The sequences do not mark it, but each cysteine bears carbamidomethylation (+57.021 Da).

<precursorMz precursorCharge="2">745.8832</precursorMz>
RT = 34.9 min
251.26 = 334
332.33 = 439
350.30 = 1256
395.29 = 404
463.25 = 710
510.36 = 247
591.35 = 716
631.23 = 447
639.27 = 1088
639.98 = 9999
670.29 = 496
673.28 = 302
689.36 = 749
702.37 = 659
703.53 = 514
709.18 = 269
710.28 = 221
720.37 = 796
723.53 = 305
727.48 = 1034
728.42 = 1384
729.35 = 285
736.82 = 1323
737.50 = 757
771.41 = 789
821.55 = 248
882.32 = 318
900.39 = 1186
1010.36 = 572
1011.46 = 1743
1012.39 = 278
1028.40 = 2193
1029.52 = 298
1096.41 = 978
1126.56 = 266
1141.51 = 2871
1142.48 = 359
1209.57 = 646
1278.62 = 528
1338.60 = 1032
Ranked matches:
1. IVHLQETCDLEK(+6.02) (0.99)
Formula: C57[13C]6H105N17O22S | Calculated monoisotopic mass: 1489.7542 Da | Mass error: -1.6 ppm | Explained intensity: 82% | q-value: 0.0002
Marked peaks: 395.29 is y3 +LEK(+6.02); 510.36 is y4 +D; 670.29 is y5 +C; 771.41 is y6 +T; 900.39 is y7 +E; 1028.40 is y8 +Q; 1141.51 is y9 +L; 1278.62 is y10 +H; 639.98 is y10 2+; 689.36 is y11 2+ +V; 350.30 is b3 +IVH; 463.25 is b4 +L; 591.35 is b5 +Q; 720.37 is b6 +E; 821.55 is b7 +T; 1096.41 is b9 +CD; 1209.57 is b10 +L; 1338.60 is b11 +E; 882.32 is y7-H2O; 1010.36 is y8-H2O; 1011.46 is y8-NH3; 332.33 is b3-H2O; 702.37 is b6-H2O; 736.82 is parent-H2O 2+; 1012.39 is y8-NH3 iso1; 1029.52 is y8 iso1; 1142.48 is y9 iso1

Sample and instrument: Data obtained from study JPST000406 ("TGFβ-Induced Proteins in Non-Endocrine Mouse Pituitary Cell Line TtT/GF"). In terms of species, the sample is from Mus musculus. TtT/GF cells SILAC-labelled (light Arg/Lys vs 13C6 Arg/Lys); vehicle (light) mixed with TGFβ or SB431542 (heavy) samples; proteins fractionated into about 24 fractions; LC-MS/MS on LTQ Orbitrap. The enzyme used for digestion was trypsin. The mass spectrometer used for acquisition was LTQ Orbitrap. Fragments were measured at unit resolution, so match them within 0.5 m/z.